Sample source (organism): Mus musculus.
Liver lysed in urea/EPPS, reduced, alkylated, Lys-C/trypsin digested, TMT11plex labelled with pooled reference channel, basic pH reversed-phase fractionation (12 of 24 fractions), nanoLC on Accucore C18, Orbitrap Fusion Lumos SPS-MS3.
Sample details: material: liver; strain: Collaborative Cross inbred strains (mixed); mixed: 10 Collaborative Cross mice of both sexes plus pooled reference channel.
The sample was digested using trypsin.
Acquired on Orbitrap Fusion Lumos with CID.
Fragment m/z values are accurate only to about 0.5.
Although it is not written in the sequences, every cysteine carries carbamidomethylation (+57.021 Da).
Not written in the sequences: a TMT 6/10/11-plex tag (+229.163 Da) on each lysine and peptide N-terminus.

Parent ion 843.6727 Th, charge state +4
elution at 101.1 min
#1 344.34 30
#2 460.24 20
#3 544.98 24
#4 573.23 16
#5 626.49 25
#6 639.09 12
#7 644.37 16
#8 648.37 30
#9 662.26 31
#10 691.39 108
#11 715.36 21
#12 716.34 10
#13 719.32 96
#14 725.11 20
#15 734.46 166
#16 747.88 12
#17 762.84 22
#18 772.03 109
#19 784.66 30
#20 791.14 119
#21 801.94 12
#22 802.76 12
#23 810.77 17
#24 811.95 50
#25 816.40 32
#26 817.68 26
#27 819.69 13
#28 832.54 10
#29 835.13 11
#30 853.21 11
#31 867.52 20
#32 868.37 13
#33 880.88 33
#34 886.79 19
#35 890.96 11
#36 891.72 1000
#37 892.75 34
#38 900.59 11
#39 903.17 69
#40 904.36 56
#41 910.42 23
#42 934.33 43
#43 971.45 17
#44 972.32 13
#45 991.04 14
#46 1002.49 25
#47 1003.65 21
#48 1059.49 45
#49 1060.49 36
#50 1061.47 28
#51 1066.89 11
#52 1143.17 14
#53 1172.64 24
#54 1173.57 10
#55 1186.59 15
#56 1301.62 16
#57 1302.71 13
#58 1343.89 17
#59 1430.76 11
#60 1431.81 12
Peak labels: 734.46 = b18+++ | 791.14 = b20+++ | 772.03 = b19+++ | 691.39 = b17+++ | 719.32 = b11++ | 903.17 = b15++ | 1059.49 = y10 | 934.33 = y26+++ | 1060.49 = y10 iso1 | 816.40 = y8 | 344.34 = b4++ | 1002.49 = y9 | 1172.64 = y11 | 544.98 = b8++ | 715.36 = y7 | 716.34 = y7 iso1 | 1173.57 = y11 iso1
Putative peptide: REGDVAACYANPSLAHEELGWTAALGLDR (confidence 0.99)
PTMs: only the fixed ones; Calculated mass: 3370.6567 Da; Error: +1.5 ppm; Bond coverage: 11 of 28; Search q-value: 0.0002